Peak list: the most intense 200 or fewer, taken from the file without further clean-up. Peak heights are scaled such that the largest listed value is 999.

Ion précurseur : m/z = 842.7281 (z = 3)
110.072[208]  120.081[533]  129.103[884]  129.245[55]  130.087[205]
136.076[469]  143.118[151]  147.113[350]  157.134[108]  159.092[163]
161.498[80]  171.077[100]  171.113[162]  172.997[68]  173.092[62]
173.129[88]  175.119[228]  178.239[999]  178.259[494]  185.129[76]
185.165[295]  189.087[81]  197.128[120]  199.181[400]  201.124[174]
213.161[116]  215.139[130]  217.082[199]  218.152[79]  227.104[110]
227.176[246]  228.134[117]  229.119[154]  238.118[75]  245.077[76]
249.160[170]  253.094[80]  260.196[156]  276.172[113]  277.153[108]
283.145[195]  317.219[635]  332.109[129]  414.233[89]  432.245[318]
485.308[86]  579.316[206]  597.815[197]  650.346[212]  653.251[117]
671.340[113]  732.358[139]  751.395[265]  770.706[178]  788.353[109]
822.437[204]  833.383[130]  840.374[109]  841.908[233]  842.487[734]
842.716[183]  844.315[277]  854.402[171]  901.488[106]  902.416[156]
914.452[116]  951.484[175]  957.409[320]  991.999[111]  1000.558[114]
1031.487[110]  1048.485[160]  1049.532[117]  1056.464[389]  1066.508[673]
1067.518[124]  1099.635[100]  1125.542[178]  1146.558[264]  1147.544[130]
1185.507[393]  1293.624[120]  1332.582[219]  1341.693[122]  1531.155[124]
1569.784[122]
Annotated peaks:
147.113 → y1 +K
260.196 → y2 +L
317.219 → y3 +G
432.245 → y4 +D
579.316 → y5 +F
650.346 → y6 +A
751.395 → y7 +T
822.437 → y8 +A
951.484 → y9 +E
1066.508 → y10 +D
671.340 → y12++ +FK
1569.784 → y14 +VE
991.999 → y17++ +HYL
732.358 → y19+++ +PD
770.706 → y20+++ +D
217.082 → b2 +TD
332.109 → b3 +D
1056.464 → b9
1185.507 → b10 +E
1332.582 → b11 +F
788.353 → b13++ +KD
129.103 → y1-H2O
130.087 → y1-NH3
414.233 → y4-H2O
1048.485 → y10-H2O
1146.558 → y20-H2O++
189.087 → a2
143.118 → GL-CO internal
171.113 → GL internal
173.092 → AT internal
185.165 → LV-CO internal
201.124 → VE-CO internal
213.161 → LV internal
229.119 → VE internal
245.077 → DE internal
249.160 → YL-CO internal
253.094 → DH internal
276.172 → FK internal
277.153 → YL internal
110.072 → imm. H
120.081 → imm. F
136.076 → imm. Y
1067.518 → y10 13C
Call: TDDPDHYLVEFKDEATAFDGLK, probability 0.99
Modified residues: none
Elemental formula: C113H164N26O40
Theoretical neutral mass: 2525.1598 Da
Error: +1.1 ppm
Share of listed intensity explained: 56%
Backbone bonds with an ion: 17 of 21
Taxon: Moorella thermoacetica
Precursor neutral mass: 2525.162 Da
Residues whose order the peaks leave open: T1-D2, P4-D5, H6-L8

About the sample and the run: Taxon: Moorella thermoacetica ATCC 39073. Sample conditions: strain: ATCC 39073. Peptides were generated by digestion with trypsin. Note that the data were acquired on Orbitrap Fusion Lumos with HCD fragmentation.